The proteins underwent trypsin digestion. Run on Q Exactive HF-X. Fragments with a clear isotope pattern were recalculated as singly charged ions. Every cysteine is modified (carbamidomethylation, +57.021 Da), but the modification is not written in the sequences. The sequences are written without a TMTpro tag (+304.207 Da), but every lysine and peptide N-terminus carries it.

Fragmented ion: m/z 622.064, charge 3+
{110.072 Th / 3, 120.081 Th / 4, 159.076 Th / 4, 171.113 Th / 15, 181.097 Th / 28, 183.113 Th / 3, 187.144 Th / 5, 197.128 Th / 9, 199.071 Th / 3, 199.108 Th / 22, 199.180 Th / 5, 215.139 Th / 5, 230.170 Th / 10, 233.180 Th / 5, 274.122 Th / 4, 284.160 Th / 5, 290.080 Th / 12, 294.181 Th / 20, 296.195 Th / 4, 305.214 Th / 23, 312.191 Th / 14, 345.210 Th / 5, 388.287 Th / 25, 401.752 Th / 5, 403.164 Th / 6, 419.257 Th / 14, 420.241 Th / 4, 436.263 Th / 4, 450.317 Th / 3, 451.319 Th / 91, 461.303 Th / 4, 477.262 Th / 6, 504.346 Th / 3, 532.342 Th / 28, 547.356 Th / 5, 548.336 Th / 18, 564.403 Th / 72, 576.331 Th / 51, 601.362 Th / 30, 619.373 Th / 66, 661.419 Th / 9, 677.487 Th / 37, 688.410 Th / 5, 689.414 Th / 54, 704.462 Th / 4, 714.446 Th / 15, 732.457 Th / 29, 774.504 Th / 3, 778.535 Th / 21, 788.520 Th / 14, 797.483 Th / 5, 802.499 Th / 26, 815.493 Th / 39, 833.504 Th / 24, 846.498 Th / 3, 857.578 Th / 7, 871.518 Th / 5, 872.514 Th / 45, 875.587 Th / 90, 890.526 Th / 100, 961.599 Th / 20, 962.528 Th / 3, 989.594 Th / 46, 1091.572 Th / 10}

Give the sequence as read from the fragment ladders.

Precursor m/z 622.064, charge 3+, neutral mass 1863.170 Da.

From a start of water plus a proton (19.018), the y ions read from the C-terminal end:
y1 451.319: +432.301 = K(+304.21)
y2 564.403: +113.084 = L/I
y3 677.487: +113.084 = L/I
y4 778.535: +101.048 = T
y5 875.587: +97.052 = P
End of the y ladder to MH+: 988.59 = a stretch of undetermined residues

Here is the b series, read from the N-terminus and starting from a proton (1.007):
b1 419.257: +418.250 = N with the terminal +304.21
b2 532.342: +113.085 = L/I
b3 619.373: +87.031 = S
b4 732.457: +113.084 = L/I
b5 833.504: +101.047 = T
b6 890.526: +57.022 = G
b7 989.594: +99.068 = V

Result: NLSLTGVPTLLK, 1863.169 Da (calculated). The steps do not tell L from I, so the letters chosen there are not shown by the ladders.

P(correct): 99%
Explained peaks: b6 = 890.526, y1 = 451.319, y5 = 875.587, y2 = 564.403, b3 = 619.373, b7 = 989.594, b6-H2O = 872.514, b5-H2O = 815.493, y3 = 677.487, b3-H2O = 601.362, b4 = 732.457, internal-PT-H2O = 181.097, b2 = 532.342, b5 = 833.504, intact tag = 305.214, internal-PT = 199.108, y4 = 778.535, internal-PTL-H2O = 294.181, a7 = 961.599, internal-PT-CO = 171.113, b4-H2O = 714.446, b1 = 419.257, internal-PTL = 312.191, internal-VP = 197.128, y5-H2O = 857.578, internal-LT = 215.139, internal-LT-CO = 187.144, a4 = 704.462, internal-TG = 159.076, a2 = 504.346